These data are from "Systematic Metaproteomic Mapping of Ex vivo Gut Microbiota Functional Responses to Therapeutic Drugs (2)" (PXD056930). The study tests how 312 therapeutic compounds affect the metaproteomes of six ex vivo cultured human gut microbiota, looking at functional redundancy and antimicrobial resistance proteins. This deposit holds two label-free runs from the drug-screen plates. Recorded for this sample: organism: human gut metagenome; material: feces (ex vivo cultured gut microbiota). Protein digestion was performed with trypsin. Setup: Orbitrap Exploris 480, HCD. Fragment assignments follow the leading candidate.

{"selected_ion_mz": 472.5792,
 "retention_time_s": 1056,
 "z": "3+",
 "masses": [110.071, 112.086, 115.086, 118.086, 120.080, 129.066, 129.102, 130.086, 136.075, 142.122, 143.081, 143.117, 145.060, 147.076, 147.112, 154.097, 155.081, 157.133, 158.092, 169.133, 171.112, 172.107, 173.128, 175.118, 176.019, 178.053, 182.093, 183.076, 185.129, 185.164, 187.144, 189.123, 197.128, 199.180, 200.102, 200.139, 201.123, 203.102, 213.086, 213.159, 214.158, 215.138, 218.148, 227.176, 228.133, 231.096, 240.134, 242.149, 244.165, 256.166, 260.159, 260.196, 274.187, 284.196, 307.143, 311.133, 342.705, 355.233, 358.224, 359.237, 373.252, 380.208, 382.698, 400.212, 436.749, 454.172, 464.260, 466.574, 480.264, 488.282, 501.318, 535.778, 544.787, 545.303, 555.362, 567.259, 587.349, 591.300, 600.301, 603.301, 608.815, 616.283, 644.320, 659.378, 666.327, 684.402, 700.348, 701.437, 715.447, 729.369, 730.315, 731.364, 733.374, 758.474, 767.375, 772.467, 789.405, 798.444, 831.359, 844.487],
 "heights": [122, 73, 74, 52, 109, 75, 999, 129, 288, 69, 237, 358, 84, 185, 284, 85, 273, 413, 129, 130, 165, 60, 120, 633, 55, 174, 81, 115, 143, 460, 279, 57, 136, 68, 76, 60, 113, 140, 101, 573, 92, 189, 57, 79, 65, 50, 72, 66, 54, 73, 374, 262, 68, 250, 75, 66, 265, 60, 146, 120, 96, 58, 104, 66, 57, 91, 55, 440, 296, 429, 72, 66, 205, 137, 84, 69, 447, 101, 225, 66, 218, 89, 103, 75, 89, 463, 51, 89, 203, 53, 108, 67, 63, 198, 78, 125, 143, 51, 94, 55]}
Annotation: 112.086: imm(R-NH3); 158.092: y1-NH3; 172.107: a2; 175.118: y1; 182.093: b2-H2O; 183.076: b2-NH3; 200.102: b2; 311.133: b3-NH3; 359.237: y3; 380.208: y6++; 436.749: y7++; 466.574: precursor-H2O+++; 480.264: y8++; 488.282: y4; 535.778: y9-H2O++; 544.787: y9++; 600.301: y10-NH3++; 608.815: y10++
Match: QAQESIRDEALR
ID confidence: 0.99
Lower-ranked matches: -
Elemental formula: C57H98N20O22 | Monoisotopic mass: 1414.7165 Da | Precursor error: -0.5 ppm | Share of listed intensity explained: 21% | Bond coverage: 8 of 11 | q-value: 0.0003 | Residues whose order the peaks leave open: Q1-A2, R7-D8, A10-L11
Probably co-isolated: GSNPVDVVR (2+, m/z 471.75): 145.060: b2; 274.187: y2; 373.252: y3; 587.349: y5; 684.402: y6; 798.444: y7